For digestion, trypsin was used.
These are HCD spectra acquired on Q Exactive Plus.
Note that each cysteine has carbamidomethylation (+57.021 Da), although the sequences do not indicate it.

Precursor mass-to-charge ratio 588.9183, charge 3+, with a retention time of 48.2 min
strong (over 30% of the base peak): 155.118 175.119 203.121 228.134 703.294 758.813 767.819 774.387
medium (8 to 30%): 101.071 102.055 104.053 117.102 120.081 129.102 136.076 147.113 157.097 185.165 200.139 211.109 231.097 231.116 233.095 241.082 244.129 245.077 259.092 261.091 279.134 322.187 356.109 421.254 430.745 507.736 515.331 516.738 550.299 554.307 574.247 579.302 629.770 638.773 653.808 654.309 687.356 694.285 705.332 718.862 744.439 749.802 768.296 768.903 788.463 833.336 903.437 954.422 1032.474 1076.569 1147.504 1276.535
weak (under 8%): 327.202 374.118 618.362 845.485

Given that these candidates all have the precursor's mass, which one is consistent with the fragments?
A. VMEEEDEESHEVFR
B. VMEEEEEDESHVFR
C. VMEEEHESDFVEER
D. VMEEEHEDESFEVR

Option A.

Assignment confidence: high
Annotation:
immonium E 102.055
immonium M 104.053
immonium F 120.081
y1 175.119
a2 203.121
internal EE-CO 231.097
b2 231.116
internal ME-CO 233.095
internal EE-H2O 241.082
internal ED 245.077
internal EE 259.092
internal ME 261.091
y2 322.187
internal EED-H2O 356.109
internal EED 374.118
y3 421.254
y8-H2O²⁺ 507.736
y8²⁺ 516.738
y4 550.299
y9²⁺ 574.247
y10-H2O²⁺ 629.770
y10²⁺ 638.773
y5 687.356
y11-H2O²⁺ 694.285
y11²⁺ 703.294
y12-H2O²⁺ 758.813
y12²⁺ 767.819
y6 774.387
y13²⁺ 833.336
y7 903.437
y8 1032.474
y9 1147.504
y10 1276.535